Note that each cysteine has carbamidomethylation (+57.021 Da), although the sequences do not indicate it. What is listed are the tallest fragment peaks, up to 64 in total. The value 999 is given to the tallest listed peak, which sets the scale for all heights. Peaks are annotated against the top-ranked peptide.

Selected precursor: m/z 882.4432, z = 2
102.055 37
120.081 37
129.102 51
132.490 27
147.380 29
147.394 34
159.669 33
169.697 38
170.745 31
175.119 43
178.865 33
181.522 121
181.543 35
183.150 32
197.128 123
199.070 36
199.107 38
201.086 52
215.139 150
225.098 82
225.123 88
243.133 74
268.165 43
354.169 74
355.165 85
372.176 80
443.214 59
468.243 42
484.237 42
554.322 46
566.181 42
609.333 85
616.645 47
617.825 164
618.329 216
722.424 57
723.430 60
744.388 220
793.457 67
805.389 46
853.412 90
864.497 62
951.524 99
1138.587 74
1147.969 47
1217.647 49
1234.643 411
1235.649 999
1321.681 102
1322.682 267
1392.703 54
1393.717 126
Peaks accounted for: y1 175.12, y5 609.33, y6 722.42, y7 793.46, y8 864.50, y9 951.52, y12 1234.64, y12^2 617.83, y13 1321.68, y14 1392.70, b2 243.13, b3 372.18, b4 443.21, b2-H2O 225.12, b3-H2O 354.17, a1 102.06, a2 215.14, imm. F 120.08, y12^2 isotope 618.33
Leading candidate: EIEASPGESAALSLFSR (prob. 99%)
Modified residues: none
Molecular formula: C76H122N20O28
Theoretical neutral mass: 1762.8737 Da
Cleavages seen: 10 of 16
Observed mass: 1762.872 Da
Residues whose order the peaks leave open: E1-I2, P6-E8, S13-S16

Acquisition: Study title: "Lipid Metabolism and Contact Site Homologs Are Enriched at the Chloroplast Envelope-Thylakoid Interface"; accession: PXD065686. Material from Lathyrus oleraceus was analysed. Pea chloroplasts were lysed, and membranes were separated on discontinuous then continuous sucrose gradients. Fractions were TCA-precipitated, gel-loaded and digested in-gel with trypsin. Peptides were run by nano-LC-MS/MS on a CSH C18 column with an Orbitrap Eclipse and searched with Mascot. Proteolysis was carried out with trypsin. Instrument for these spectra: Orbitrap Eclipse.